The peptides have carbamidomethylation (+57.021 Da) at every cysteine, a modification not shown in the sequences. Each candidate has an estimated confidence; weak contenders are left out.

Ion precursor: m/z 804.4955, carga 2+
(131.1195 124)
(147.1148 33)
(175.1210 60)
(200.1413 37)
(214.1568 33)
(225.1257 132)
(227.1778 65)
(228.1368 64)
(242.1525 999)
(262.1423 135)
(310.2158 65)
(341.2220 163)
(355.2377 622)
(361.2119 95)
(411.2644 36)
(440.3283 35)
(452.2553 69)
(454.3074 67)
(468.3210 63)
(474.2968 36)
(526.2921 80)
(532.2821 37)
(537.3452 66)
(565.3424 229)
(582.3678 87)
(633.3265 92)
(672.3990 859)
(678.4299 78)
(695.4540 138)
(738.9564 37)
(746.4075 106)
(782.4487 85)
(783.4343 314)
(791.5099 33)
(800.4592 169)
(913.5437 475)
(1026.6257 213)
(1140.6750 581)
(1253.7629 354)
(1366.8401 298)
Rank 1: LQLLNLLQPTLVDK, probability 99%
Error: +6.6 ppm
Protein match: Interferon-induced helicase C domain-containing protein 1 (IFIH1, Q9BYX4)
Protein's organism: Homo sapiens
Stretches of unproven order: L1-Q2, P9-T10
Fragment annotation: b2+ 242.1525, y6+ 672.3990, b3+ 355.2377, y10+ 1140.6750, y8+ 913.5437, y11+ 1253.7629, y7-NH3+ 783.4343, y12+ 1366.8401, b5-NH3+ 565.3424, y9+ 1026.6257, y7+ 800.4592, int. LLN 341.2220, b6+ 695.4540, y2+ 262.1423, b2-NH3+ 225.1257, y3+ 361.2119, b5+ 582.3678, y7-H2O+ 782.4487, int. PTLVD 526.2921, b6-NH3+ 678.4299, int. LLNL 454.3074, int. LL 227.1778, int. LN 228.1368, b4+ 468.3210, y13-H2O++ 738.9564, int. LN-CO 200.1413, int. PTLV 411.2644, y4+ 474.2968, a4+ 440.3283, y1+ 147.1148, b7-NH3+ 791.5099, a2+ 214.1568

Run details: Organism: Homo sapiens. The fragmentation method was HCD.